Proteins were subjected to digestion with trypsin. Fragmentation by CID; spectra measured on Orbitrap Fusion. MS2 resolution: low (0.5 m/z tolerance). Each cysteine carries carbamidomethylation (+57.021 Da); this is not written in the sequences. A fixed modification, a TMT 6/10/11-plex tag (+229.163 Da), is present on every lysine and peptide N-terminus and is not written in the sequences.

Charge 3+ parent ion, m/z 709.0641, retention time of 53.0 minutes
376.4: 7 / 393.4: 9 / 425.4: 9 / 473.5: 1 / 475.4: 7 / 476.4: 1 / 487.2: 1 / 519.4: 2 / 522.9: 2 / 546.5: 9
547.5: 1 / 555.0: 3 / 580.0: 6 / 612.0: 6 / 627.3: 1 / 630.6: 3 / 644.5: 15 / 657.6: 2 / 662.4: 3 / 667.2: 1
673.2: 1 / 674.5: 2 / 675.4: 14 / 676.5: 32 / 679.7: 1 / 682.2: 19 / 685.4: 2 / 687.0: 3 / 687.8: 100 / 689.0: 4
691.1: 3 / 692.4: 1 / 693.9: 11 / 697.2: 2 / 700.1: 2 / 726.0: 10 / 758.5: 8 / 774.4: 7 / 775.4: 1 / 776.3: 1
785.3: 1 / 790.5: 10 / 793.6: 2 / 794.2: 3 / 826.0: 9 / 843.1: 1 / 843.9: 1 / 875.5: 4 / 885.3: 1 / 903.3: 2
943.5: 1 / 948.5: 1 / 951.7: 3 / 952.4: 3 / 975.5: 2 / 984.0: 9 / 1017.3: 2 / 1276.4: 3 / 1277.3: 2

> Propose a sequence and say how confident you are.
KM(+15.99)DSTANEVEAVK
Probability: 99%
Lower-ranked matches: none in contention

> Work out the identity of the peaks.
376.4 (y1), 425.4 (b3^2), 475.4 (y2), 476.4 (y2 13C), 546.5 (y3), 547.5 (y3 13C), 555.0 (b6^2), 612.0 (b7^2), 675.4 (y4), 676.5 (b8^2), 687.8 (y11-18^2 or y11-17^2), 726.0 (b9^2), 774.4 (y5), 775.4 (y5 13C), 790.5 (b10^2), 826.0 (b11^2), 875.5 (b12^2)

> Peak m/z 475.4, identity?
Ion y2 is the peak at m/z 475.4: the last 2 residues (VK), charge 1+.

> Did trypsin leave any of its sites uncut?
1 (after K1).

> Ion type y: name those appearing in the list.
y1, y2, y3, y4 and y5.